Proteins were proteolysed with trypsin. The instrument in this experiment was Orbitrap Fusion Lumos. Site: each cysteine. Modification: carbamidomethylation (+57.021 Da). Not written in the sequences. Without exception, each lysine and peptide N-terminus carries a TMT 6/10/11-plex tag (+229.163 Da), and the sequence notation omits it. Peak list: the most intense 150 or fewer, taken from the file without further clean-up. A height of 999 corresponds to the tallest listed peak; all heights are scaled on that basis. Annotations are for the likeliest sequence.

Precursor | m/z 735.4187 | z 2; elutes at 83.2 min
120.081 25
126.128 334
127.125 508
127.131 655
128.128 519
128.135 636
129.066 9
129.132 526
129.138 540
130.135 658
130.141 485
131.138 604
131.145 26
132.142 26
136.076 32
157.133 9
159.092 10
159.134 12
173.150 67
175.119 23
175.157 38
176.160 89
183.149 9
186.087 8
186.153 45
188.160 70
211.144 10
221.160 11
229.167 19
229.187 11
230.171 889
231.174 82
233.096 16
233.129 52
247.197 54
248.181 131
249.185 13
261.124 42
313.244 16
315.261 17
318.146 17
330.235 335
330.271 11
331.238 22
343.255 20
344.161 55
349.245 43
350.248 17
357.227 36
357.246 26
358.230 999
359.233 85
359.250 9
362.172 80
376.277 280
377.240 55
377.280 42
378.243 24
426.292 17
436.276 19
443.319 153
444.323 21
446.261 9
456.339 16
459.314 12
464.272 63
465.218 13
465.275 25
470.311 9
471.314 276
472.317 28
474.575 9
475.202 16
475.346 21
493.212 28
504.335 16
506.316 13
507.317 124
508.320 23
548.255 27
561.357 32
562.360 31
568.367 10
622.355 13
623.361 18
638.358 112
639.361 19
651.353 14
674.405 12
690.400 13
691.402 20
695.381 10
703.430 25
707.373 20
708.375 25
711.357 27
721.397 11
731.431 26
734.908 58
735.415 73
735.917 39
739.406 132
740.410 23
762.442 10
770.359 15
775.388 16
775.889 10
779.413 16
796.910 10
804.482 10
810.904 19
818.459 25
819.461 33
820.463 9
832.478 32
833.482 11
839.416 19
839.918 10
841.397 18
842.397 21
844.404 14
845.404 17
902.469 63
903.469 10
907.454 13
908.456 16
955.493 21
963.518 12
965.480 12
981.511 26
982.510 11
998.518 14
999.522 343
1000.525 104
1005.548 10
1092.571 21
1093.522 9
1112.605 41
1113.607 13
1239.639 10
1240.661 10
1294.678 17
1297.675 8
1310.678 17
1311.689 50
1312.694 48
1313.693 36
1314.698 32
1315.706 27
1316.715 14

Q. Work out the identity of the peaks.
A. y1 +K at 376.277; y2 +M at 507.317; y3 +M at 638.358; y4 +T at 739.406; y5 +Y at 902.469; y6 +P at 999.522; y7 +I at 1112.605; b1 +Q at 358.230; b2 +I at 471.314; b3 +P at 568.367; b4 +Y at 731.431; b5 +T at 832.478; b6 +M at 963.518; y1-NH3 at 359.250; y4-H2O at 721.397; y6-H2O at 981.511; a1 at 330.235; a2 at 443.319; a4 at 703.430; a5 at 804.482; precursor++ at 735.415; int. IP-CO at 183.149; int. IP at 211.144; int. TM at 233.096; int. PY-CO at 233.129; int. PY at 261.124; int. PYT-H2O at 344.161; int. PYT at 362.172; int. PYTM at 493.212; immonium Y at 136.076; tag ion at 230.171; reporter at 126.128; reporter at 127.125; reporter at 127.131; reporter at 128.128; reporter at 128.135; reporter at 129.132; reporter at 129.138; reporter at 130.135; reporter at 130.141; reporter at 131.138; reporter at 131.145; reporter 13C at 132.142; tag ion 13C at 231.174; a1 13C at 331.238; b1 13C at 359.233; y1 13C at 377.280; a2 13C at 444.323; b2 13C at 472.317; y2 13C at 508.320; y3 13C at 639.361; precursor++ 13C at 735.917; y4 13C at 740.410; b5 13C at 833.482; y5 13C at 903.469; y6-H2O 13C at 982.510; y6 13C at 1000.525; y7 13C at 1113.607

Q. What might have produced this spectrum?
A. QIPYTMMK
Confidence in the match: 99%